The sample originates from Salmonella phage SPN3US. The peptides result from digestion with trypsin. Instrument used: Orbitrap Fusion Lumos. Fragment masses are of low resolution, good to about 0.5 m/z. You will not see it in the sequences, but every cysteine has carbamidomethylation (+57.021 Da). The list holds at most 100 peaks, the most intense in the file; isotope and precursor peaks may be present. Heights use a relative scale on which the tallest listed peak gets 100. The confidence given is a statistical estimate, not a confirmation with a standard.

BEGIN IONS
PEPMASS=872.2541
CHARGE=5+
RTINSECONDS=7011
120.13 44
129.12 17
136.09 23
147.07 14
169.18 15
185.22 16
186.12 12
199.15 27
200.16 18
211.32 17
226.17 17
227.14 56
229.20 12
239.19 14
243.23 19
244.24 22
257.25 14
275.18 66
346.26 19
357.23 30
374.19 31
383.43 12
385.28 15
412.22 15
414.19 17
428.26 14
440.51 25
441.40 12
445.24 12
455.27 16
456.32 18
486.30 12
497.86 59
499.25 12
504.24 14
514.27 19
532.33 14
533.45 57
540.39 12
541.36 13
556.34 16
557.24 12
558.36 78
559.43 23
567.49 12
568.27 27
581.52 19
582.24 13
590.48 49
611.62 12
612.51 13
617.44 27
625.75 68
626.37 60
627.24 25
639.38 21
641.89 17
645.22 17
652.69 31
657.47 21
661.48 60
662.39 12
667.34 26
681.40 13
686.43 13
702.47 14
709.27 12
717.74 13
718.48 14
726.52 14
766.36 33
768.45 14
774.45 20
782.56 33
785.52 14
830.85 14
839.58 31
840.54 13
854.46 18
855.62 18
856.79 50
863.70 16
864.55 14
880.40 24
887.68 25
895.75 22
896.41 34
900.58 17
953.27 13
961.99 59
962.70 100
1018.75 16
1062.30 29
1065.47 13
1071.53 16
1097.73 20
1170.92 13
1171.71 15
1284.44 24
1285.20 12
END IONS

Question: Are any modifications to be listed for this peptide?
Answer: Nope.

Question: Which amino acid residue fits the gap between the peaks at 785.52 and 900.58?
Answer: The two peaks differ by 115.06; this matches aspartate (D), residue mass 115.03.

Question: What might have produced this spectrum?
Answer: HHQTYVNNANAALENLPEFASLPVEELITKLDQVPADKK
Match confidence: 99%

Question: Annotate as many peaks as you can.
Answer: 120.13: immonium F, 136.09: immonium Y, 147.07: y1, 257.25: y2-18, 275.18: b2 or y2, 497.86: b8^2, 504.24: b4, 533.45: b9^2, 540.39: y5-18, 541.36: y5-17, 558.36: y5, 559.43: y5+i, 590.48: b10^2, 625.75: b11^2, 639.38: y6-18 or a5, 657.47: y6, 661.48: b12^2, 667.34: b5, 766.36: b6, 768.45: y7-17, 782.56: b14^2, 785.52: y7, 839.58: b15^2, 856.79: y23^3, 880.40: b7, 896.41: b16^2, 900.58: y8, 961.99: y17^2, 1018.75: y18^2, 1062.30: y19^2, 1065.47: b9, 1097.73: y20^2, 1284.44: y23^2